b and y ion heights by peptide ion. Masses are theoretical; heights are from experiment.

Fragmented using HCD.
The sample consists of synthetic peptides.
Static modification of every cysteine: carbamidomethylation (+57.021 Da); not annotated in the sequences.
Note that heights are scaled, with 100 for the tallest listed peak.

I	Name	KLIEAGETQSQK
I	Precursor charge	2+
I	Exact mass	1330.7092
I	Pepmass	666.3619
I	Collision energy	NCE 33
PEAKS
147.113 23 <y1>
242.186 37 <b2>
275.171 14 <y2>
355.270 40 <b3>
362.203 55 <y3>
421.735 2 <b8(2+)>
484.313 14 <b4>
490.262 21 <y4>
529.280 2 <b10(2+)>
545.772 1 <y10(2+)>
555.350 15 <b5>
591.310 48 <y5>
602.314 1 <y11(2+)>
612.372 5 <b6>
720.352 14 <y6>
741.414 17 <b7>
777.374 73 <y7>
842.462 12 <b8>
848.411 97 <y8>
970.520 9 <b9>
977.453 100 <y9>
1057.552 7 <b10>
1090.537 99 <y10>
1185.611 7 <b11>
1203.622 39 <y11>

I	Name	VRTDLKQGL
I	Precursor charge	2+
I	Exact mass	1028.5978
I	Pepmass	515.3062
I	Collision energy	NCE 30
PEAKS
132.102 15 <y1>
189.123 9 <y2>
256.177 4 <b2>
317.182 13 <y3>
357.219 6 <b6(2+)>
357.224 6 <b3>
421.248 56 <b7(2+)>
445.277 6 <y4>
449.759 36 <b8(2+)>
472.251 45 <b4>
558.361 13 <y5>
585.336 35 <b5>
713.430 100 <b6>
841.489 9 <b7>

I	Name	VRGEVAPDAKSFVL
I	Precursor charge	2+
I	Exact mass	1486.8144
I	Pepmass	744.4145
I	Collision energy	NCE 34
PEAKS
132.102 2 <y1>
231.170 9 <y2>
256.177 6 <b2>
412.717 3 <b8(2+)>
442.241 13 <b4>
448.235 2 <b9(2+)>
512.283 6 <b10(2+)>
541.309 17 <b5>
555.799 47 <b11(2+)>
593.366 3 <y5>
612.346 75 <b6>
629.333 21 <b12(2+)>
664.403 5 <y6>
678.867 7 <b13(2+)>
709.399 3 <b7>
824.426 100 <b8>
876.483 3 <y8>
895.463 64 <b9>
1023.558 26 <b10>
1110.590 4 <b11>
1257.659 2 <b12>

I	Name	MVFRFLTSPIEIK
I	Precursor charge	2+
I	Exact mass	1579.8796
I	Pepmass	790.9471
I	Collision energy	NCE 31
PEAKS
147.113 76 <y1>
231.116 11 <b2>
260.197 99 <y2>
389.239 28 <y3>
491.763 6 <b8(2+)>
534.286 6 <b4>
540.289 22 <b9(2+)>
596.831 9 <b10(2+)>
599.376 31 <y5>
661.352 13 <b11(2+)>
675.893 5 <y11(2+)>
686.408 14 <y6>
787.456 8 <y7>
794.438 15 <b6>
895.486 19 <b7>
982.518 59 <b8>
1047.609 5 <y9>
1192.655 36 <b10>
1321.697 100 <b11>
1434.781 19 <b12>

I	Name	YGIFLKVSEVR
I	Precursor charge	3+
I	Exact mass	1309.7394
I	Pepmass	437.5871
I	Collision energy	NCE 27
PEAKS
175.119 4 <y1>
221.092 15 <b2>
245.635 1 <y4(2+)>
274.187 22 <y2>
295.169 1 <y5(2+)>
334.176 5 <b3>
359.216 15 <y6(2+)>
415.758 14 <y7(2+)>
481.245 2 <b4>
489.293 52 <y8(2+)>
490.262 32 <y4>
545.835 24 <y9(2+)>
574.345 100 <y10(2+)>
589.330 44 <y5>
594.329 1 <b5>
717.425 29 <y6>
722.424 1 <b6>
830.509 13 <y7>
977.578 6 <y8>